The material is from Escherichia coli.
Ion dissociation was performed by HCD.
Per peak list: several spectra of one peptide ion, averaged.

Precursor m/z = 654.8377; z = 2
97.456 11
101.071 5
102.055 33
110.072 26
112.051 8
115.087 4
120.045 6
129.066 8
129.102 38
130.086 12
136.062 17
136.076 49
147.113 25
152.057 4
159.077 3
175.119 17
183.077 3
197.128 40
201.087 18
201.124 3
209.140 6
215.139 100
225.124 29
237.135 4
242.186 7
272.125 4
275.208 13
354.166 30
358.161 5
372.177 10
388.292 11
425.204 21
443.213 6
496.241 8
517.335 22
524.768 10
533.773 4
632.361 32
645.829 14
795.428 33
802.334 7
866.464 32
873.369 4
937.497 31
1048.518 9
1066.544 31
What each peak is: 147.11 is y1 | 275.21 is y2 | 388.29 is y3 | 517.34 is y4 | 632.36 is y5 | 795.43 is y6 | 866.46 is y7 | 937.50 is y8 | 1066.54 is y9 | 533.77 is y9++ | 372.18 is b3 | 443.21 is b4 | 129.10 is y1-H2O | 130.09 is y1-NH3 | 524.77 is y9-H2O++ | 225.12 is b2-H2O | 354.17 is b3-H2O | 425.20 is b4-H2O | 496.24 is b5-H2O | 102.06 is a1 | 215.14 is a2 | 645.83 is parent-H2O++ | 183.08 is int EA-H2O | 201.09 is int EA | 242.19 is int LK | 272.13 is int EAA | 358.16 is int N(deam)EL | 136.08 is Imm-Y
ID: EIEAAYN(deam)ELKK
Posterior probability: 0.99
Mods: deamidation on N7
Calculated mass: 1307.6609 Da
Cleavages seen: 9 of 10
Source protein: Spermidine/putrescine-binding periplasmic protein (potD, P0AFK9)
Residues: 191-201